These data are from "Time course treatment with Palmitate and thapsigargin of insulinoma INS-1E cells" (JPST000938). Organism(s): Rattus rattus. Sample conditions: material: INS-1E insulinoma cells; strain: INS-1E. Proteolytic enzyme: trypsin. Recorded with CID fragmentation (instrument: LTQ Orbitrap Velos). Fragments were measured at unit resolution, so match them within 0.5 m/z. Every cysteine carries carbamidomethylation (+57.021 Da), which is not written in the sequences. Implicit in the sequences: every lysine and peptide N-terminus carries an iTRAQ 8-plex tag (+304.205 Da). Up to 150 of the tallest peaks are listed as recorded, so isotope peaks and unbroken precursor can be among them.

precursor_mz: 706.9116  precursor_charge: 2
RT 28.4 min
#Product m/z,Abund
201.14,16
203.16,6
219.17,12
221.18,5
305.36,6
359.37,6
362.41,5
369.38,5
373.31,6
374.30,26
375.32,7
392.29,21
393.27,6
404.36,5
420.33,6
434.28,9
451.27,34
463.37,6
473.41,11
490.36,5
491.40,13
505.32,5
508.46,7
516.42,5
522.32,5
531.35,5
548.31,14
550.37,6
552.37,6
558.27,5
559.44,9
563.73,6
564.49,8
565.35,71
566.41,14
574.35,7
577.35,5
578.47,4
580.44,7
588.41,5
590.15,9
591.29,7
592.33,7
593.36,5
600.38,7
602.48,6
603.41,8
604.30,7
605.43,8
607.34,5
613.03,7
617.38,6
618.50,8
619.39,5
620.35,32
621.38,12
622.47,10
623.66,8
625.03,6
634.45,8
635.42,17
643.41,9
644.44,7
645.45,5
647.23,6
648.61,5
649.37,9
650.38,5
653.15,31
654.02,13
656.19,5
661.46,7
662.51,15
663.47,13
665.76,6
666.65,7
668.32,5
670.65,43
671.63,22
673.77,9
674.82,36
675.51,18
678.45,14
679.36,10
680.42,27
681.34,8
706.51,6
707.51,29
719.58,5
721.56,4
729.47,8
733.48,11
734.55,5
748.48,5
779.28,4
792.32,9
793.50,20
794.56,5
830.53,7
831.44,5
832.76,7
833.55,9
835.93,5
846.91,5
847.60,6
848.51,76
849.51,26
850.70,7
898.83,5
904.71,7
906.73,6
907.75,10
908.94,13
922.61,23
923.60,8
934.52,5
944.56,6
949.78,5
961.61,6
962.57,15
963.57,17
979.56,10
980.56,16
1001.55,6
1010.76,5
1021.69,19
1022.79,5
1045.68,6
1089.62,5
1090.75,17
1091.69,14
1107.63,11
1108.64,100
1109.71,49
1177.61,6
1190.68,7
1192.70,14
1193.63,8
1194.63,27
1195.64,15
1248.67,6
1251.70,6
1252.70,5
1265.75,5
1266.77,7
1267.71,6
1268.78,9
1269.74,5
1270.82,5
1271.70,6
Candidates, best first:
- SVEIDNK (0.99)
Molecular formula: C47[13C]14H105N15[15N]2O20
Calculated mass: 1411.8132 Da
Error: -3.2 ppm
Intensity explained: 28%
Protein: ATP-dependent zinc metalloprotease YME1L1 (Yme1l1, Q925S8)
Location: 527-533
Order not shown by the fragments: none
Fragment matches:
- 848.51: b5
- 565.35: y2
- 451.27: y1
- 620.35: b3
- 680.42: y3
- 849.51: b5 isotope
- 922.61: y5
- 392.29: b1
- 793.50: y4
- 1021.69: y6
- 962.57: b6
- 566.41: y2 isotope
- 491.40: b2
- 621.38: b3 isotope
- 733.48: b4
- 473.41: b2-H2O
- 434.28: y1-NH3
- 923.60: y5 isotope
- 681.34: y3 isotope
- 830.53: b5-H2O
- 463.37: a2
- 393.27: b1 isotope
- 944.56: b6-H2O
- 1022.79: y6 isotope
- 794.56: y4 isotope
- 734.55: b4 isotope